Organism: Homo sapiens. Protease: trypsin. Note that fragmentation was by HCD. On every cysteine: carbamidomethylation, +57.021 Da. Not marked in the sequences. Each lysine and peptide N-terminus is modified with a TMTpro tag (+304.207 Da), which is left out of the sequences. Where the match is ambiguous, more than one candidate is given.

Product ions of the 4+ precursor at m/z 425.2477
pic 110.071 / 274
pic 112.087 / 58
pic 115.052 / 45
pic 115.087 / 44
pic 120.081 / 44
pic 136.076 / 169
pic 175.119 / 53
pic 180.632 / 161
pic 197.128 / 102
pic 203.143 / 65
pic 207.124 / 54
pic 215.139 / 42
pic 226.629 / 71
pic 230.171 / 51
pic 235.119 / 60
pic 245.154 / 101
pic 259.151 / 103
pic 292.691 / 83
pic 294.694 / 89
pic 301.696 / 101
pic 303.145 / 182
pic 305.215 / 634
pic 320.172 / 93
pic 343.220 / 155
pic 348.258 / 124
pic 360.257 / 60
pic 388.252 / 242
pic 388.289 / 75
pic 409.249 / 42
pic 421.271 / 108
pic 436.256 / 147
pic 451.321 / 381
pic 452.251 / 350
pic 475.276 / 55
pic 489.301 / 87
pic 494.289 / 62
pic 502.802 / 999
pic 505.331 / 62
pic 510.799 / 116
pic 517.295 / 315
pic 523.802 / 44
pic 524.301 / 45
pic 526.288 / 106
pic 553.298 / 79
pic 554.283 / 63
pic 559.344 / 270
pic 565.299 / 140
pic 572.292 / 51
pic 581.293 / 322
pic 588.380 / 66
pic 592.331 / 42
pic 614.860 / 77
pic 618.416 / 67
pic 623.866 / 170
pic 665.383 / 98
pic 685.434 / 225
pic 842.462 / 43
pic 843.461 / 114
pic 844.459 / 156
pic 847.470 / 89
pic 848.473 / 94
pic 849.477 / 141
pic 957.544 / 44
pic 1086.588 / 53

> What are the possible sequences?
M[+15.9949]EIYRPHK (0.99)

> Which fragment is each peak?
immonium H: 110.071
immonium R-NH3: 112.087
immonium Y: 136.076
internal-PH-CO: 207.124
internal-PH: 235.119
y2(2+): 294.694
intact tag: 305.215
internal-YR: 320.172
y3(2+): 343.220
prec-CH4SO(4+): 409.249
y4(2+): 421.271
y1: 451.321
b1: 452.251
y5-NH3(2+): 494.289
y5(2+): 502.802
b2-CH4SO: 517.295
a2: 553.298
internal-YRPH: 554.283
y6(2+): 559.344
b2: 581.293
y2: 588.380
y7-H2O(2+): 614.860
y7(2+): 623.866
y3: 685.434